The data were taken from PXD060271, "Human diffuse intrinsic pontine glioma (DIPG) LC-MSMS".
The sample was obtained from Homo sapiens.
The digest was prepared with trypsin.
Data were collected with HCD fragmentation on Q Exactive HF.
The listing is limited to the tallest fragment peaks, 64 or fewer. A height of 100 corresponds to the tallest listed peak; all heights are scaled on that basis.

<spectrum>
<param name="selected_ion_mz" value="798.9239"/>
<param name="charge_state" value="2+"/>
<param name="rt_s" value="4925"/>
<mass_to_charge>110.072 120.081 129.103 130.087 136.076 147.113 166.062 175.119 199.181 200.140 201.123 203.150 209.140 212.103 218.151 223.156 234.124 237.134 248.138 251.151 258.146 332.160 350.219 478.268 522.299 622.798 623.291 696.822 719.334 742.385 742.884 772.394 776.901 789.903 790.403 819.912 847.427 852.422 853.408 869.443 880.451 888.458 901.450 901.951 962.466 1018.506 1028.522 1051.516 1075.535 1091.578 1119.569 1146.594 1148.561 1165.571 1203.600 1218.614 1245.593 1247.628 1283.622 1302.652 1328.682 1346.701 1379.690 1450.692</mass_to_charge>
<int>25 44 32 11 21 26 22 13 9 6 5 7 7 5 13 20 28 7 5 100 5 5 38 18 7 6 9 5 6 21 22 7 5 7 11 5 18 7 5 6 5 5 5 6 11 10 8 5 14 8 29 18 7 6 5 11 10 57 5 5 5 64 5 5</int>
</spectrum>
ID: LHVTALDYLAPYAK with a sodium ion in place of a proton (+21.982 Da); the site is not settled - high, 90%
Protein match: 60S ribosome subunit biogenesis protein NIP7 homolog (NIP7, Q9Y221)
Protein's organism: Homo sapiens
Measured neutral mass: 1595.833 Da
Marked peaks: 110.072: Imm-H; 129.103: y1-H2O+; 130.087: y1-NH3+; 136.076: Imm-Y; 147.113: y1+; 200.140: y2-H2O+; 201.123: y2-NH3+; 209.140: internal HV-CO; 218.151: y2+; 223.156: a2+; 237.134: internal HV; 251.151: b2+; 332.160: internal APY; 350.219: b3+; 478.268: y4+; 522.299: b5+; 742.385: y13++; 742.884: y13++ isotope; 772.394: b7+; 789.903: parent-H2O++; 790.403: parent-NH3++; 962.466: y8+; 1075.535: y9+; 1119.569: b10+; 1146.594: y10+; 1247.628: y11+; 1328.682: y12-H2O+; 1346.701: y12+; 1379.690: b12+